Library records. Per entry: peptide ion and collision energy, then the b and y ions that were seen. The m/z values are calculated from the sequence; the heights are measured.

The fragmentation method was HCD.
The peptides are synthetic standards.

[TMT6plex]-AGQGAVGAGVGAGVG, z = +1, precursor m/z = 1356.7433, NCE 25
301.207 ... 6 <b1>
486.287 ... 17 <b3>
543.309 ... 7 <b4>
614.346 ... 34 <b5>
644.336 ... 6 <y9>
713.414 ... 100 <b6>
743.405 ... 7 <y10>
770.436 ... 20 <b7>
841.473 ... 61 <b8>
871.463 ... 5 <y12>
898.494 ... 27 <b9>
997.563 ... 92 <b10>
1054.584 ... 27 <b11>
1056.543 ... 12 <y14>
1125.621 ... 51 <b12>
1182.643 ... 22 <b13>
1281.711 ... 56 <b14>

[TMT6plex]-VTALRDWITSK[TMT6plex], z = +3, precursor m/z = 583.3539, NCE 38
282.681 ... 1 <y3++>
329.239 ... 24 <b1>
376.276 ... 23 <y1>
385.758 ... 19 <b5++>
430.286 ... 10 <b2>
443.271 ... 68 <b6++>
463.308 ... 40 <y2>
501.323 ... 23 <b3>
536.311 ... 9 <b7++>
564.355 ... 100 <y3>
567.827 ... 3 <y7++>
592.853 ... 8 <b8++>
614.407 ... 16 <b4>
624.369 ... 3 <y8++>
643.377 ... 5 <b9++>
659.888 ... 6 <y9++>
677.440 ... 25 <y4>
686.893 ... 3 <b10++>
710.411 ... 28 <y10++>
770.509 ... 1 <b5>
863.519 ... 16 <y5>
885.536 ... 3 <b6>
978.546 ... 7 <y6>
1184.699 ... 1 <b8>

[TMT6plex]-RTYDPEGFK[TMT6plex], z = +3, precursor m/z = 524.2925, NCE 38
193.639 ... 1 <b1++>
244.163 ... 2 <b2++>
325.695 ... 2 <b3++>
376.276 ... 6 <y1>
383.208 ... 100 <b4++>
403.734 ... 1 <y5++>
496.256 ... 1 <b6++>
523.344 ... 1 <y2>
580.366 ... 6 <y3>
709.408 ... 2 <y4>
765.409 ... 2 <b4>
806.461 ... 11 <y5>

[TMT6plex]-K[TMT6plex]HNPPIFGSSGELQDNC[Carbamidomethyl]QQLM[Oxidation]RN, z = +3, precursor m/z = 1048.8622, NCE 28
289.162 ... 18 <y2>
362.747 ... 12 <b2++>
419.769 ... 100 <b3++>
436.197 ... 18 <y3>
468.295 ... 41 <b4++>
549.281 ... 18 <y4>
573.363 ... 71 <b6++>
587.428 ... 6 <b1>
646.898 ... 47 <b7++>
675.408 ... 29 <b8++>
718.924 ... 18 <b9++>
724.487 ... 18 <b2>
762.440 ... 24 <b10++>
790.951 ... 12 <b11++>
805.398 ... 12 <y6>
838.530 ... 100 <b3>
855.472 ... 71 <b12++>
912.014 ... 65 <b13++>
976.044 ... 29 <b14++>
1033.557 ... 71 <b15++>
1079.472 ... 29 <y8>
1090.579 ... 12 <b16++>
1154.028 ... 47 <y20++>
1194.499 ... 18 <y9>
1298.653 ... 12 <b19++>
1322.558 ... 12 <y10>
1355.195 ... 18 <b20++>

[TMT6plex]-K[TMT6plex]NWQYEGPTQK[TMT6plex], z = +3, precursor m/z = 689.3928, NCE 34
252.671 ... 1 <y2++>
294.218 ... 5 <b1++>
303.195 ... 2 <y3++>
351.239 ... 13 <b2++>
351.721 ... 15 <y4++>
376.276 ... 33 <y1>
380.232 ... 6 <y5++>
444.279 ... 25 <b3++>
504.334 ... 21 <y2>
508.308 ... 100 <b4++>
526.285 ... 2 <y7++>
587.428 ... 6 <b1>
589.840 ... 48 <b5++>
605.382 ... 16 <y3>
654.361 ... 77 <b6++>
682.872 ... 47 <b7++>
701.471 ... 8 <b2>
702.435 ... 34 <y4>
731.398 ... 4 <b8++>
759.456 ... 62 <y5>
781.922 ... 6 <b9++>
845.951 ... 4 <b10++>
887.550 ... 5 <b3>
888.499 ... 23 <y6>
1015.609 ... 9 <b4>
1051.562 ... 15 <y7>
1178.672 ... 4 <b5>
1179.621 ... 4 <y8>
1307.715 ... 5 <b6>
1364.736 ... 2 <b7>
1365.700 ... 2 <y9>

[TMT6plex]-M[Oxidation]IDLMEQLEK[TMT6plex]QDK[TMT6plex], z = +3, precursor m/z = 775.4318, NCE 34
376.276 ... 100 <y1>
377.206 ... 17 <b1>
488.813 ... 39 <y4++>
491.303 ... 19 <y2>
553.335 ... 11 <y5++>
605.317 ... 20 <b3>
609.877 ... 8 <y6++>
619.361 ... 24 <y3>
673.906 ... 22 <y7++>
718.401 ... 9 <b4>
738.427 ... 14 <y8++>
803.947 ... 11 <y9++>
849.441 ... 6 <b5>
853.467 ... 7 <b10++>
860.489 ... 54 <y10++>
918.003 ... 18 <y11++>
974.545 ... 15 <y12++>
976.619 ... 4 <y4>
978.484 ... 6 <b6>
1105.662 ... 7 <y5>

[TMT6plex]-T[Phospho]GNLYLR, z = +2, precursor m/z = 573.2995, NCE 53
175.119 ... 100 <y1>
288.203 ... 14 <y2>
411.184 ... 3 <b1>
451.266 ... 7 <y3>
564.350 ... 4 <y4>
582.249 ... 9 <b3>
678.393 ... 1 <y5>
695.333 ... 1 <b4>
735.415 ... 3 <y6>

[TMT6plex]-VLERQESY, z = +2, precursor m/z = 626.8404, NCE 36
182.081 ... 63 <y1>
269.113 ... 45 <y2>
329.239 ... 69 <b1>
364.237 ... 51 <b4++>
428.266 ... 11 <b5++>
442.323 ... 80 <b2>
492.787 ... 70 <b6++>
536.303 ... 38 <b7++>
571.365 ... 100 <b3>
682.315 ... 39 <y5>
727.466 ... 49 <b4>
811.358 ... 15 <y6>
924.442 ... 85 <y7>

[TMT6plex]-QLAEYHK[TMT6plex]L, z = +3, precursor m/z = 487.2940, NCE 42
132.102 ... 1 <y1>
313.713 ... 25 <y3++>
358.229 ... 94 <b1>
395.245 ... 2 <y4++>
471.313 ... 78 <b2>
486.261 ... 1 <b6++>
489.360 ... 100 <y2>
542.350 ... 77 <b3>
626.419 ... 24 <y3>
671.393 ... 96 <b4>
789.482 ... 5 <y4>
834.456 ... 18 <b5>
918.525 ... 2 <y5>
989.562 ... 2 <y6>

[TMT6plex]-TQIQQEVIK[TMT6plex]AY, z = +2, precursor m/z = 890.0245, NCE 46
331.218 ... 61 <b1>
459.276 ... 100 <b2>
572.361 ... 40 <b3>
610.376 ... 16 <y3>
700.419 ... 41 <b4>
723.460 ... 8 <y4>
822.529 ... 3 <y5>
828.478 ... 29 <b5>
957.520 ... 36 <b6>
1056.589 ... 7 <b7>
1169.673 ... 2 <b8>